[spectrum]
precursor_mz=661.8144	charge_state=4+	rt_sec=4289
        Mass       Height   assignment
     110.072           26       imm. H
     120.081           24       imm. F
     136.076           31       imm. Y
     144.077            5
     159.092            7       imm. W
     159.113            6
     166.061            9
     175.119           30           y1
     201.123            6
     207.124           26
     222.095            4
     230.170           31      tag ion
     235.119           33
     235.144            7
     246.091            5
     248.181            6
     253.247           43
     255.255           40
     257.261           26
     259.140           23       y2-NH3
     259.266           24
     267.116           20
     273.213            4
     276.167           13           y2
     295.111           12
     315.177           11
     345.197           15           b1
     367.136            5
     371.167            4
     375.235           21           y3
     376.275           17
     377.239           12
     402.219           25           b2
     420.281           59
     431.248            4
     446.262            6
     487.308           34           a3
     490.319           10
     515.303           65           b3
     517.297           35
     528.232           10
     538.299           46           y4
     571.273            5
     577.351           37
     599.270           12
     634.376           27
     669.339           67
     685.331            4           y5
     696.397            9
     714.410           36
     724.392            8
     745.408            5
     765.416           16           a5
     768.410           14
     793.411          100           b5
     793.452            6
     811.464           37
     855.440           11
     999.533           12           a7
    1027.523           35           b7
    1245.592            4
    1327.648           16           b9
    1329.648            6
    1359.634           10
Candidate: [+229.1629]-DGIFMPHWNM[+15.9949]NANSVM[+15.9949]YVTR
Chance of being right: 45%
Runners-up: [+229.1629]-DGIFMPHW[+15.9949]NM[+15.9949]NANSVMYVTR (confidence 40%); [+229.1629]-DGIFM[+15.9949]PHWNM[+15.9949]NANSVMYVTR (confidence 10%)
Positional isomers that this scan does not fully resolve.

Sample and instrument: Sample source (organism): Lathyrus oleraceus subsp. oleraceus. Recorded for this sample: material: seed protein isolate. Digest: trypsin. What were the spectra measured on? Q Exactive.